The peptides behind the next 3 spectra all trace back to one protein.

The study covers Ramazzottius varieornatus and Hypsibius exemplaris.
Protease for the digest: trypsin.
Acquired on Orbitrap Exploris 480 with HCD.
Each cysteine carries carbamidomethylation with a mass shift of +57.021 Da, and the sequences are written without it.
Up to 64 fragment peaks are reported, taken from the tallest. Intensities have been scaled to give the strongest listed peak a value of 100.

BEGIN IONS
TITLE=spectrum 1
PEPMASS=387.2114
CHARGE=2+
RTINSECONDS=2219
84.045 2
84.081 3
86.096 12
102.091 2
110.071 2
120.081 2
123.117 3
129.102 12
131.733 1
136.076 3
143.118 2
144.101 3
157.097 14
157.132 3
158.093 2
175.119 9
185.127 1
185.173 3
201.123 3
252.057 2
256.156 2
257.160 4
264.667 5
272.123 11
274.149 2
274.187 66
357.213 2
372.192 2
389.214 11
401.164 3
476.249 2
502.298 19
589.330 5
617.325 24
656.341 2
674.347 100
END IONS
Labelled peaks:
L/I immonium	86.096
a(2)	129.102
b(2)	157.097
y(1)-17	158.093
y(1)	175.119
y(2)-17	257.160
b(3)	272.123
y(2)	274.187
y(3)	389.214
internal GDID	401.164
y(4)	502.298
y(5)	617.325
y(6)-18	656.341
y(6)	674.347
Interpretation: VGDIDVR 99%

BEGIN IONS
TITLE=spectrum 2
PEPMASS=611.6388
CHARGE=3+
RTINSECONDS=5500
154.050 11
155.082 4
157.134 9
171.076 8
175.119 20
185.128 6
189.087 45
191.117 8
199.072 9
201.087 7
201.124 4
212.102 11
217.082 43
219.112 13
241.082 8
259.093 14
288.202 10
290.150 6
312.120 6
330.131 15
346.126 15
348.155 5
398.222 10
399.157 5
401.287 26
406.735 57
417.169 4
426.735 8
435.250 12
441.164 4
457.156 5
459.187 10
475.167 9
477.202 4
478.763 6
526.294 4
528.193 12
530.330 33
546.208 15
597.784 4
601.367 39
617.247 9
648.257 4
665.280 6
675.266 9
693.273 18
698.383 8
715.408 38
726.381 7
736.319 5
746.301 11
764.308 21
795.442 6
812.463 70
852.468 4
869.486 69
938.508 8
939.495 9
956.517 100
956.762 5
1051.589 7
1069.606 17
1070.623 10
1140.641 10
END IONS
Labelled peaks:
internal GP	155.082
internal AL-28	157.134
y(1)	175.119
internal AL	185.128
a(2)	189.087
internal AF-28	191.117
b(2)-18	199.072
internal EA	201.087
internal LS	201.124
internal PN	212.102
b(2)	217.082
internal AF	219.112
internal EE-18	241.082
internal EE	259.093
y(2)	288.202
internal AFA	290.150
internal EEA-18	312.120
internal EEA	330.131
b(3)	346.126
internal EAF	348.155
y(7)-17^2	398.222
y(3)	401.287
y(7)^2	406.735
y(8)-17^2	426.735
y(8)^2	435.250
b(4)-18	457.156
b(4)	475.167
internal EEAF	477.202
y(9)^2	478.763
y(10)-18^2	526.294
b(5)-18	528.193
y(4)	530.330
b(5)	546.208
y(5)	601.367
a(6)	665.280
b(6)-18	675.266
b(6)	693.273
y(6)-17	698.383
y(6)	715.408
a(7)	736.319
b(7)-18	746.301
b(7)	764.308
y(7)-17	795.442
y(7)	812.463
y(8)	869.486
y(9)-18	938.508
y(9)-17	939.495
y(9)	956.517
y(10)-18	1051.589
y(10)	1069.606
y(11)	1140.641
Interpretation: SEEEAFALSGPNAEILR 99%

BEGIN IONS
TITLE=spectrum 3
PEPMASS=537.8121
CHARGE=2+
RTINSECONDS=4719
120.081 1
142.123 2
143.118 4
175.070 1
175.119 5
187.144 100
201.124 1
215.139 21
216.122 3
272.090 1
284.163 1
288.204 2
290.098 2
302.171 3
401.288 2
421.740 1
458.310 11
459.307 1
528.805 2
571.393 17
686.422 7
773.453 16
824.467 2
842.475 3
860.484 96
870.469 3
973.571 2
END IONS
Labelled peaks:
internal SS	175.070
y(1)	175.119
a(2)	187.144
internal LS	201.124
b(2)	215.139
internal SSD-18	272.090
b(3)-18	284.163
y(2)	288.204
internal SSD	290.098
b(3)	302.171
y(3)	401.288
y(8)-18^2	421.740
y(4)	458.310
precursor-18^2	528.805
y(5)	571.393
y(6)	686.422
y(7)	773.453
y(8)-18	842.475
y(8)	860.484
y(9)	973.571
Interpretation: TLSSDIGLLR 99%

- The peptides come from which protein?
  Peptidase S1 domain-containing protein (RvY_03745-1, A0A1D1UP58, Ramazzottius varieornatus).

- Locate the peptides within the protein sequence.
  VGDIDVR (1183-1189), TLSSDIGLLR (1220-1229), SEEEAFALSGPNAEILR (1275-1291).

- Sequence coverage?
  Covered residues: 34/1395 (2%).